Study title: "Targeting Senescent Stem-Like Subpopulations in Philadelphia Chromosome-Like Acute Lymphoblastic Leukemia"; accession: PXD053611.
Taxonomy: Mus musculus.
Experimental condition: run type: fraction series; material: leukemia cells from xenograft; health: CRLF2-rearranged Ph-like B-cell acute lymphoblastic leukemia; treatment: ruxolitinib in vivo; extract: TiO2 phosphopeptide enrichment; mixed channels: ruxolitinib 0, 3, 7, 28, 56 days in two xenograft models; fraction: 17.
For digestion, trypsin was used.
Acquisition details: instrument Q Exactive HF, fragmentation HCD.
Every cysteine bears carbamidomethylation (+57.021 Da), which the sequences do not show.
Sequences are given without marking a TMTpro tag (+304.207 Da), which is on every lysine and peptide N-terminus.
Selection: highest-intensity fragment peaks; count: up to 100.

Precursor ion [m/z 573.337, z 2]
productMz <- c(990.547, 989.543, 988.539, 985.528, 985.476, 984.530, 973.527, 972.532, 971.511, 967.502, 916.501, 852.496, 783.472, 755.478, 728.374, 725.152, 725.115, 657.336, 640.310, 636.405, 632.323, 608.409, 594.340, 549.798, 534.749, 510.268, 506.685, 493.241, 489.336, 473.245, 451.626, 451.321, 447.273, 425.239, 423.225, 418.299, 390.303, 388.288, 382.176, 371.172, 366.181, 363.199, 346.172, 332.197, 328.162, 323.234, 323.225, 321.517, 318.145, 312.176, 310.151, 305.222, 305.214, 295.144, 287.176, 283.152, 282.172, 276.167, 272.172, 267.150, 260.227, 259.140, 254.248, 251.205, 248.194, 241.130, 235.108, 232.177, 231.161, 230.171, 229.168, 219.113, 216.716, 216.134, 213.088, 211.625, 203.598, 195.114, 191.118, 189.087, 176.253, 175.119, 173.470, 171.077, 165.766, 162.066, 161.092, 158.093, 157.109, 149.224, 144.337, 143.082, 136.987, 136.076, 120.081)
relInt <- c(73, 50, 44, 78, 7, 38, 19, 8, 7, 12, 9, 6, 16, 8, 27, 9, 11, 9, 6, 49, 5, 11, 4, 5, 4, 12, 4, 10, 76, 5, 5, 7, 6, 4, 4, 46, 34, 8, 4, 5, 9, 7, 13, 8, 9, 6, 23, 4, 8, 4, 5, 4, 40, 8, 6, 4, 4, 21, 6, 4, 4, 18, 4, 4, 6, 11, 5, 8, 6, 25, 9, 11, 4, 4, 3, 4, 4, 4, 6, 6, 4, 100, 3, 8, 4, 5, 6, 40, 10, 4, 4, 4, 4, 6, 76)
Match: IAFFSTR
How sure: 0.98
Mods: only the fixed ones; Theoretical neutral mass: 1144.6565 Da; Explained intensity: 51%; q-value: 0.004; Protein match: Histone-lysine N-methyltransferase EHMT1 (Ehmt1, Q5DW34); Protein positions: 1222-1228
Fragment annotation:
- F immonium, 120.081
- y1-H2O, 157.109
- y1-NH3, 158.093
- int ST-CO, 161.092
- int ST-H2O, 171.077
- y1, 175.119
- int ST, 189.087
- int AF-CO, 191.118
- int AF, 219.113
- int FS, 235.108
- y2-NH3, 259.140
- int FF-CO, 267.150
- y2, 276.167
- int FF, 295.144
- tag ion, 305.214
- y3-NH3, 346.172
- y3, 363.199
- int AFF, 366.181
- int FFS, 382.176
- a1, 390.303
- b1, 418.299
- b2, 489.336
- y4-NH3, 493.241
- y4, 510.268
- a3, 608.409
- b3, 636.405
- y5-NH3, 640.310
- y5, 657.336
- y6, 728.374
- a4, 755.478
- b4, 783.472
- b5-H2O, 852.496